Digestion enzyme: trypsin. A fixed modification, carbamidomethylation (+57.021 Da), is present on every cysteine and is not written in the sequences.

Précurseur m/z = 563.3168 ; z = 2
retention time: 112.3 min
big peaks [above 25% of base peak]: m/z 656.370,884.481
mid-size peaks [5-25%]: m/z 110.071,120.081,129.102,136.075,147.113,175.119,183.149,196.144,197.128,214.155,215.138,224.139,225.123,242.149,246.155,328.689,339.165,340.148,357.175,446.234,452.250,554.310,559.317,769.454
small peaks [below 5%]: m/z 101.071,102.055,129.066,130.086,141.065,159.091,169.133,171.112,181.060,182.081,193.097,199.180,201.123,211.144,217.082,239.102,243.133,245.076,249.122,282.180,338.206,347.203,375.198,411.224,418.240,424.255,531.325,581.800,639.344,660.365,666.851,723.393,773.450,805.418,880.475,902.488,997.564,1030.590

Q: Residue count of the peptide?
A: Length: 10 residues.

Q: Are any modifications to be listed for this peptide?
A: No, nothing to report.

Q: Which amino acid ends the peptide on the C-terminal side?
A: R (arginine).

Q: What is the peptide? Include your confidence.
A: QLDLPLAEAR
Posterior probability: 99%
Lower-ranked matches: -

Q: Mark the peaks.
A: a1 at 101.07; imm E at 102.06; y1 at 175.12; internal LP-CO at 183.15; internal LP at 211.14; a2 at 214.16; b2-H2O at 224.14; b2-NH3 at 225.12; b2 at 242.15; y2 at 246.16; internal PLA at 282.18; y6++ at 328.69; b3-H2O at 339.17; b3-NH3 at 340.15; b3 at 357.18; y3 at 375.20; internal PLAE at 411.22; y4 at 446.23; b4-H2O at 452.25; precursor-H2O++ at 554.31; y5 at 559.32; y6-NH3 at 639.34; y6 at 656.37; y7 at 769.45; b8 at 880.48; y8 at 884.48; y9 at 997.56

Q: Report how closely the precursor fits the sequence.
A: A theoretical m/z of 563.3168 puts the error at +0.1 ppm.

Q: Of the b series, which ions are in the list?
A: b2, b3 and b8.

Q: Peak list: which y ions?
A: y1, y2, y3, y4, y5, y6, y7, y8 and y9.